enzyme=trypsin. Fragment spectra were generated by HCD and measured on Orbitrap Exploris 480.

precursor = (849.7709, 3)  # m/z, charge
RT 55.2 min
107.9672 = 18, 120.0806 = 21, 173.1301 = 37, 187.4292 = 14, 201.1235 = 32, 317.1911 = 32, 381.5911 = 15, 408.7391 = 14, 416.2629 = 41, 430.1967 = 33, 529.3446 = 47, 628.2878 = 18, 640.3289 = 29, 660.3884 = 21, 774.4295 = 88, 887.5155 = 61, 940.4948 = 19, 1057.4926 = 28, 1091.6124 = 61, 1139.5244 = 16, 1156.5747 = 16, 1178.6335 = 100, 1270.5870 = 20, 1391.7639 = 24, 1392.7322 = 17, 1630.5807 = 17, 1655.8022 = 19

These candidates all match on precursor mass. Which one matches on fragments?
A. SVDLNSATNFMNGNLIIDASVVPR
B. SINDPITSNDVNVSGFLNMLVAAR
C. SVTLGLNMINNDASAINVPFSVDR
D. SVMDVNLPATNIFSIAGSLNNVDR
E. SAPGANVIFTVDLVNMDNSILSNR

Choice B, SINDPITSNDVNVSGFLNMLVAAR. Matched ions (b and y): 0 for A, 14 for B, 0 for C, 0 for D and 0 for E.

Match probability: 0.99
Marked peaks: immonium F = 120.0806; a2 = 173.1301; b2 = 201.1235; y3 = 317.1911; y4 = 416.2629; b4 = 430.1967; y5 = 529.3446; b6 = 640.3289; y6 = 660.3884; y7 = 774.4295; y8 = 887.5155; b10 = 1057.4926; y10 = 1091.6124; b11-17 = 1139.5244; y11 = 1178.6335; b12 = 1270.5870; y13 = 1391.7639